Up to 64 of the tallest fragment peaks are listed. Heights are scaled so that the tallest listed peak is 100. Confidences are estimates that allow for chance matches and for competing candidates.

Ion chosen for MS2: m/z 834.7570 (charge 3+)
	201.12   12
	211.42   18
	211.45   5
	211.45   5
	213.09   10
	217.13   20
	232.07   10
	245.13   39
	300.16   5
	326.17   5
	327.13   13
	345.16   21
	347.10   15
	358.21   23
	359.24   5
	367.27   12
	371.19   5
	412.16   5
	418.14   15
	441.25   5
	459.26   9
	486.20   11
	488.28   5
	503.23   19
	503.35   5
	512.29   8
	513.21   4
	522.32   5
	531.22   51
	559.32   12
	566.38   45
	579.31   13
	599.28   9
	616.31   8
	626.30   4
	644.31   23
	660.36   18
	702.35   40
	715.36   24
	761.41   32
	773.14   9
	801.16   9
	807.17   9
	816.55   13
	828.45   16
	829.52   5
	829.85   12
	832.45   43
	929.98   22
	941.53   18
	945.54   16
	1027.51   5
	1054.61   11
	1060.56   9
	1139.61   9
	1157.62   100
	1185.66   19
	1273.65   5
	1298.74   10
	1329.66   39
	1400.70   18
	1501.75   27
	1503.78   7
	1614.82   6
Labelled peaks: y3 = 359.24, y4 = 488.28, y5 = 559.32, y6 = 660.36, y7 = 761.41, y8 = 832.45, y9 = 945.54, y10 = 1060.56, y11 = 1157.62, y11^2 = 579.31, y13 = 1329.66, y14 = 1400.70, y15 = 1501.75, y16 = 1614.82, y18^2 = 929.98, b3 = 347.10, b4 = 418.14, b5 = 531.22, b6 = 644.31, y11-18 = 1139.61, b5-18 = 513.21, b6-18 = 626.30, a5 = 503.23, a6 = 616.31, internal DP = 213.09, internal PF-28 = 217.13, internal C[Carbamidomethyl]A = 232.07, internal PF = 245.13, internal DLA = 300.16, internal PDL = 326.17, internal C[Carbamidomethyl]AL = 345.16, internal IPF = 358.21, internal PFLT = 459.26
Proposed peptide: GEC[Carbamidomethyl]ALIPFLTAGDPDLATTAEALR - firm
Error: +0.8 ppm; Explained intensity: 63%; Backbone bonds with an ion: 17 of 23; Observed mass: 2501.249 Da; Order not shown by the fragments: G1-C3, P7-F8, G12-D13, A22-R24

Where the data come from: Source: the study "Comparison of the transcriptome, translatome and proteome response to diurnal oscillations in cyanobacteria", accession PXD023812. The sample was taken from Synechocystis sp. PCC 6803 substr. GT-I. Experimental condition: strain: PCC 6803 substrain GT-I; material: cells; medium: BG-11; setting: turbidostat photobioreactor, artificial day-night light regime, 7% CO2. The proteins underwent trypsin digestion. Acquisition: HCD on Q Exactive HF.